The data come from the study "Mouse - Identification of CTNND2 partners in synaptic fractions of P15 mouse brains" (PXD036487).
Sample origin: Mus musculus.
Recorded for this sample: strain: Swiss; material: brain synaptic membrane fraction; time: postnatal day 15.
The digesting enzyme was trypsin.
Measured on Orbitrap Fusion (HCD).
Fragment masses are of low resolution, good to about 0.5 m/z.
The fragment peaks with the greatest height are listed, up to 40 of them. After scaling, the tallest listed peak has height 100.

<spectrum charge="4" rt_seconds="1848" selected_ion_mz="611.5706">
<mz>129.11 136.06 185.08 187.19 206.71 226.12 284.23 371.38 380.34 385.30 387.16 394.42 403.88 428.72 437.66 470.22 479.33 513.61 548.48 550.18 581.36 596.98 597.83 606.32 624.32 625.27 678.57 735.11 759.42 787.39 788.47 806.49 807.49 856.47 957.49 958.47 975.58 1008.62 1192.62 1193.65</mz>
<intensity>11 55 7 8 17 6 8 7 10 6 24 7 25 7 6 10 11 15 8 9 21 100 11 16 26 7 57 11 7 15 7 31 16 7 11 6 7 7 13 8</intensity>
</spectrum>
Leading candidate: VRSPPSYSTLYPSSDPKPSHLK, 90%
Error: -0.4 ppm
Share of listed intensity explained: 72%
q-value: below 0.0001
Protein: Synaptopodin (Synpo, Q8CC35)
Species: Mus musculus
Neutral mass: 2442.253 Da
Order not shown by the fragments: V1-S6, S14-D15, P16-K17, P18-K22
Interpreted peaks:
ion	m/z
y_5	581.36
y_7 +PK	806.49
y_7²⁺	403.88
y_9 +SD	1008.62
y_10²⁺ +S	548.48
y_11 +P	1192.62
y_11²⁺	596.98
y_12²⁺ +Y	678.57
y_13²⁺ +L	735.11
b_6	624.32
b_7 +Y	787.39
b_7²⁺	394.42
b_8²⁺ +S	437.66
b_9 +T	975.58
b_6-H2O	606.32
b_8-H2O	856.47
b_9-H2O	957.49
a_7	759.42
immonium Y	136.06
b_6 13C	625.27
y_7 13C	807.49
y_11 13C	1193.65